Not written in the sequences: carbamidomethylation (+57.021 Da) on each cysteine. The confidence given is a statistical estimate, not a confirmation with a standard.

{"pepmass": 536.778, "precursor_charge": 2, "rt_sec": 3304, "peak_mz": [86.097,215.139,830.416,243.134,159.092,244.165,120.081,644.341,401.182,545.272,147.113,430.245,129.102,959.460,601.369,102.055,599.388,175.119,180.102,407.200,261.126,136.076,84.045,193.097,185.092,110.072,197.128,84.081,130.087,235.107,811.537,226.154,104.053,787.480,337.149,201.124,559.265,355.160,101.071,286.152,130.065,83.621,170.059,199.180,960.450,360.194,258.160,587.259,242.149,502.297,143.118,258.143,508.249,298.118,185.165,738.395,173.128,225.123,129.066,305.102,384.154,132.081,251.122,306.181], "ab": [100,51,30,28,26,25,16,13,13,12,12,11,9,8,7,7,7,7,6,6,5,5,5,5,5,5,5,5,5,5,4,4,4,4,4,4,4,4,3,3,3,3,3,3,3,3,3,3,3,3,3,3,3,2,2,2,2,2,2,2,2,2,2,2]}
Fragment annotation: 147.113 (y1 +K), 244.165 (y2 +P), 430.245 (y3 +W), 545.272 (y4 +D), 644.341 (y5 +V), 830.416 (y6 +W), 959.460 (y7 +E), 243.134 (b2 +IE), 129.102 (y1-H2O), 130.087 (y1-NH3), 226.154 (y2-H2O), 407.200 (y6-NH3++), 225.123 (b2-H2O), 215.139 (a2), 258.160 (internal-WV-CO), 286.152 (internal-WV), 401.182 (internal-WVD), 587.259 (internal-WVDW), 84.045 (imm E-H2O), 84.081 (imm K-NH3), 86.097 (imm L/I), 102.055 (imm E), 159.092 (imm W)
Possible identities:
  IEWVDWPK - confident
Molecular formula: C53H73N11O13
Intensity explained: 70%
Cleavages seen: 7 of 7
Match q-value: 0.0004
Protein's organism: Psylliodes chrysocephalus
Order taken from the database: none

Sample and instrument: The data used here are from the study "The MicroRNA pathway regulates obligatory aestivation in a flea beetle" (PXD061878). Material from Psylliodes chrysocephalus was analysed. Recorded for this sample: material: whole body, adult females (pool of 4). Protein digestion was performed with trypsin. These are HCD spectra acquired on Q Exactive.